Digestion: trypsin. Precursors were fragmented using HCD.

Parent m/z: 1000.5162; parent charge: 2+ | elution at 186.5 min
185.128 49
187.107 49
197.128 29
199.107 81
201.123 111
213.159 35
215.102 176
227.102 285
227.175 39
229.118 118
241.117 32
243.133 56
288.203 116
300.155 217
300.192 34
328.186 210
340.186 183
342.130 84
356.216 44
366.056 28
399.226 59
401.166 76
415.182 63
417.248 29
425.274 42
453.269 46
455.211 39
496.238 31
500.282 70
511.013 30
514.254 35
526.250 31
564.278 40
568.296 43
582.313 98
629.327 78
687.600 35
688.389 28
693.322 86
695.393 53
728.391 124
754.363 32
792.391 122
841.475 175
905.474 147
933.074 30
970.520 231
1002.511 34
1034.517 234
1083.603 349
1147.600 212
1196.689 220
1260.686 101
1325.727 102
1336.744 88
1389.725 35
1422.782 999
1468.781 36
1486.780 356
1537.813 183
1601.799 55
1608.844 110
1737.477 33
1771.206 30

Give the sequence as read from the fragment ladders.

Since the precursor at m/z 1000.5162 has charge 2+, its neutral mass is 1999.018 Da.

The y series is read from the C-terminus and starts from water plus a proton (19.018):
y2 288.203: +269.185 = a gap that could be L/I + R
y3 417.248: +129.045 = E
y4 564.278: +147.030 = M(+15.99)
y5 693.322: +129.044 = E
y6 792.391: +99.069 = V
y7 905.474: +113.083 = L/I
y8 1034.517: +129.043 = E
y9 1147.600: +113.083 = L/I
y10 1260.686: +113.086 = L/I
y11 1389.725: +129.039 = E
y12 1486.780: +97.055 = P
y13 1601.799: +115.019 = D
From the last y ion to the intact peptide (MH+): 398.23 = a gap, left open

b ions in order from the N-terminus, measured from a proton (1.007):
b2 215.102: +214.095 = a gap that could be D + V
b3 328.186: +113.084 = L/I
b4 399.226: +71.040 = A
b5 514.254: +115.028 = D

The steps fix [214.095 Da]LADPELLELVEM(ox)E[269.185 Da], where a mass stands for residues that they leave open. Each L may be isoleucine.

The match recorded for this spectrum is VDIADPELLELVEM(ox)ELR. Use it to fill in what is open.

214.095 = VD (calculated 214.095)
269.185 = LR (calculated 269.185)
Calculated mass 1999.018 Da; observed 1999.018 Da.

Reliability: 99%
Ion assignments: {"288.203": "y(2)", "417.248": "y(3)", "564.278": "y(4)", "693.322": "y(5)", "792.391": "y(6)", "905.474": "y(7)", "1034.517": "y(8)", "1147.600": "y(9)", "1260.686": "y(10)", "1389.725": "y(11)", "1486.780": "y(12)", "1601.799": "y(13)", "215.102": "b(2)", "328.186": "b(3)", "399.226": "b(4)", "514.254": "b(5)", "500.282": "y(4)-64", "629.327": "y(5)-64", "728.391": "y(6)-64", "841.475": "y(7)-64", "970.520": "y(8)-64", "1083.603": "y(9)-64", "1196.689": "y(10)-64", "1325.727": "y(11)-64", "1422.782": "y(12)-64", "1468.781": "y(12)-18", "1537.813": "y(13)-64", "1608.844": "y(14)-64", "496.238": "b(5)-18", "187.107": "a(2)", "300.192": "a(3)", "300.155": "internal DIA", "340.186": "internal PEL", "342.130": "internal DPE", "356.216": "internal ELL", "415.182": "internal DIAD", "453.269": "internal PELL", "455.211": "internal DPEL", "582.313": "internal PELLE", "695.393": "internal PELLEL"}